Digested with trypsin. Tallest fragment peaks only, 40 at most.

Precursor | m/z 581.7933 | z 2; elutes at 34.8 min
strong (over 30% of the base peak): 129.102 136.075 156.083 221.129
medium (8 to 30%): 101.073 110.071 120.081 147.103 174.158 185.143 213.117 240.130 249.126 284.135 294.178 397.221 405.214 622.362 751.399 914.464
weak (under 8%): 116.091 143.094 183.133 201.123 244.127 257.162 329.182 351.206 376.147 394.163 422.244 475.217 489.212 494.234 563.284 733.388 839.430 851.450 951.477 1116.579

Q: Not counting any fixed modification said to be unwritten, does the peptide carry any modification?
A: No modification to report.

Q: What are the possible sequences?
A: TFYETVQKF
Certainty: 99%

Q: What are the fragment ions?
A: 120.081 -> imm F | 136.075 -> imm Y | 201.123 -> int(TV) | 221.129 -> a2 | 249.126 -> b2 | 257.162 -> int(QK) | 294.178 -> y2 | 329.182 -> int(TVQ) | 394.163 -> int(YET) | 405.214 -> y3-NH3 | 422.244 -> y3 | 622.362 -> y5 | 733.388 -> y6-H2O | 751.399 -> y6 | 914.464 -> y7

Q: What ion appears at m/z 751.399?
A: The peak at m/z 751.399 comes from y6, that is, the last 6 residues (ETVQKF), charge 1+.